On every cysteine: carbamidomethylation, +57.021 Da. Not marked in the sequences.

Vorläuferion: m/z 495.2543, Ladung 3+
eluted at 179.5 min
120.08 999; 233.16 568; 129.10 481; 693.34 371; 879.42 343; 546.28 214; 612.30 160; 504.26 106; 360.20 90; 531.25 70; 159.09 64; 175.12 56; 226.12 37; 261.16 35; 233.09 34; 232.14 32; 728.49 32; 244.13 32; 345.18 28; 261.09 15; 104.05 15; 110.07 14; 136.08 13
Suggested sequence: FITDKWFWQGR
Confidence in the match: 0.95
Mods: none; Monoisotopic mass: 1482.7408 Da; Matched intensity: 83%; Bond coverage: 8 of 10; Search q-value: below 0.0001; Source protein: DUF481 domain-containing protein (PP_1357, Q88N59); Residues: 188-198; Taxon: Pseudomonas putida; Measured neutral mass: 1482.741 Da; Order taken from the database: F1-I2, T3-D4
Marked peaks:
mz,ion
120.08,imm. F
233.16,a(2)
693.34,y(5)
879.42,y(6)
546.28,y(4)
612.30,y(9)^2
504.26,y(7)^2
360.20,y(3)
531.25,internal-TDKW
159.09,imm. W
175.12,y(1)
261.16,b(2)
232.14,y(2)
244.13,internal-DK
345.18,internal-TDK

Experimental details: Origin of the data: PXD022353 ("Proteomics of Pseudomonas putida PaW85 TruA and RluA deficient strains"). Species of origin: Pseudomonas putida KT2440. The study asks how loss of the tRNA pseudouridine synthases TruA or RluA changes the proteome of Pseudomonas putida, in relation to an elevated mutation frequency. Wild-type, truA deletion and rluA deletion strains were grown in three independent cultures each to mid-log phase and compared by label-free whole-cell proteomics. Recorded for this sample: strain: PaW85 (KT2440 isogenic); material: whole cells; genotype: wild type; medium: M9 glucose + casamino acids; time: mid-log phase. Protease: trypsin. MS used: LTQ Orbitrap XL.